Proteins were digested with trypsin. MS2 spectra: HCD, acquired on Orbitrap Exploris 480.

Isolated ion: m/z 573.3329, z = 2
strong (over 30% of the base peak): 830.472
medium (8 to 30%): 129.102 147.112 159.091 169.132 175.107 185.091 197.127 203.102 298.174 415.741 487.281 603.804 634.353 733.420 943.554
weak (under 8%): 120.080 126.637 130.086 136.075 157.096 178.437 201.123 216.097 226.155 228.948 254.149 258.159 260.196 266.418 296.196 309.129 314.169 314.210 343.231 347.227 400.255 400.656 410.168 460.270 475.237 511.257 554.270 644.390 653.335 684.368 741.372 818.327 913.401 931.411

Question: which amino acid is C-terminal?
Lysine, K.

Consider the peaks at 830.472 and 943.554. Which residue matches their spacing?
The two peaks differ by 113.082; this matches leucine or isoleucine (L/I), residue mass 113.084.

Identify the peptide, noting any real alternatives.
1. TTIPVFSGPVK: 99%

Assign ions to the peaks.
120.080 -> immonium F | 129.102 -> y1-H2O | 130.086 -> y1-NH3 | 147.112 -> y1 | 169.132 -> internal-PV-CO | 175.107 -> a2 | 185.091 -> b2-H2O | 197.127 -> internal-PV | 203.102 -> b2 | 254.149 -> internal-GPV | 298.174 -> b3-H2O | 343.231 -> y3 | 400.255 -> y4 | 415.741 -> y8²⁺ | 487.281 -> y5 | 634.353 -> y6 | 733.420 -> y7 | 830.472 -> y8 | 943.554 -> y9

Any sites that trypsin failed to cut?
Missed sites: 0.

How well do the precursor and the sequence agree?
Expected m/z 573.3319; deviation +1.8 ppm.

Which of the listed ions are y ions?
y1, y3, y4, y5, y6, y7, y8 and y9.